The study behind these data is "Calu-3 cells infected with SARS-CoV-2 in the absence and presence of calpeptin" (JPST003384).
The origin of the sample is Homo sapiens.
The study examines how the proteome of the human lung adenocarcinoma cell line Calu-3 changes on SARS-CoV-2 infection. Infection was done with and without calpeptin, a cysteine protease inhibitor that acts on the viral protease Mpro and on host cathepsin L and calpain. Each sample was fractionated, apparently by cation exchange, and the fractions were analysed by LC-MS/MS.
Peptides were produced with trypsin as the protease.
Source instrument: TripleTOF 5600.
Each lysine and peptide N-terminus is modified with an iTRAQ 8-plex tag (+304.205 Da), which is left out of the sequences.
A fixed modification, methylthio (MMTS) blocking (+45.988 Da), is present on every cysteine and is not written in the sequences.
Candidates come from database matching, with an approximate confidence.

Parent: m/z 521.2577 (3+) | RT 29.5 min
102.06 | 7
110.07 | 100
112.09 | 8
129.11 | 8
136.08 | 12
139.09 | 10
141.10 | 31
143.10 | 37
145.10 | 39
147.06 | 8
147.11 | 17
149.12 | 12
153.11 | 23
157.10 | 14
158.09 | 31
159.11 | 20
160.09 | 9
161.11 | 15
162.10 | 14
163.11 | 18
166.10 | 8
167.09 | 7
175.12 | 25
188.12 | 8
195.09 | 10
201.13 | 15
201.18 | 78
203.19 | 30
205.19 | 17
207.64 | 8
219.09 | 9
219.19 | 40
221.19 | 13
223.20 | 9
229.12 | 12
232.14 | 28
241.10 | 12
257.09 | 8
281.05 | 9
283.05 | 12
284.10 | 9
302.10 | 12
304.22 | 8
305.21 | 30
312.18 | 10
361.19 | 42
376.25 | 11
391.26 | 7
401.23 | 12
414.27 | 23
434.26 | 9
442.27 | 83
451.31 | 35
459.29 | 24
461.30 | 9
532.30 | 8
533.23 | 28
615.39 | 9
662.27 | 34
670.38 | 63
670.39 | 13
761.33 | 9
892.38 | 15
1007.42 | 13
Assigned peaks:
175.12	y1
232.14	y2
361.19	y3
533.23	y5
662.27	y6
761.33	y7
892.38	y8
1007.42	y9
442.27	b1
670.38	b3
414.27	a1
302.10	int. EGD
102.06	imm. E
110.07	imm. H
305.21	cleaved tag
Plausible peptides:
1. HIDMVEGDEGR (99%)
Mass error: +0.2 ppm
Share of listed intensity explained: 39%
Taxon: Homo sapiens